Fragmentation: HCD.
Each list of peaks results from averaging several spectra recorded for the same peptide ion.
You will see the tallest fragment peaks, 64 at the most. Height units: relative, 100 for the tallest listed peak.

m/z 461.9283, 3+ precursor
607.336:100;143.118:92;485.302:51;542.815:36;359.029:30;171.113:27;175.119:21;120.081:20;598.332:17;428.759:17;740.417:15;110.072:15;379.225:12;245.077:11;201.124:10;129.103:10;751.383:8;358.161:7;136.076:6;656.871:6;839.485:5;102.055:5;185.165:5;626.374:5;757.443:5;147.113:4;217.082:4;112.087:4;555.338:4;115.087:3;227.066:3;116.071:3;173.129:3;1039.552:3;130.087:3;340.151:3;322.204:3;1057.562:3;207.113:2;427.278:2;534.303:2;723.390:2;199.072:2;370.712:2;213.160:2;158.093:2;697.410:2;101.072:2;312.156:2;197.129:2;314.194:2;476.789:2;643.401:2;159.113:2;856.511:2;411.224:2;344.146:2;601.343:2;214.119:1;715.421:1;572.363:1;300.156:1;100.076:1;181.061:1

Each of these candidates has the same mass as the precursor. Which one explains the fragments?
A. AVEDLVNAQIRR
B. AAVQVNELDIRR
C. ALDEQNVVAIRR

A.

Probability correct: 99%
Matched peaks: y1 175.119, y4 572.363, y5 643.401, y5++ 322.204, y6 757.443, y6++ 379.225, y7 856.511, y7++ 428.759, y8++ 485.302, y9++ 542.815, y10++ 607.336, y11++ 656.871, b2 171.113, b3 300.156, y1-NH3 158.093, y2-NH3 314.194, y3-NH3 427.278, y4-NH3 555.338, y5-NH3 626.374, y6-NH3 740.417, y6-NH3++ 370.712, y7-NH3 839.485, y8-NH3++ 476.789, y9-NH3++ 534.303, y10-H2O++ 598.332, a2 143.118, int. LV-CO 185.165, int. LV 213.160, int. VN 214.119, int. ED-CO 217.082, int. ED-H2O 227.066, int. ED 245.077, int. EDL-H2O 340.151, int. VED 344.146, int. EDL 358.161, Q immonium 101.072, E immonium 102.055, R-NH3 immonium 112.087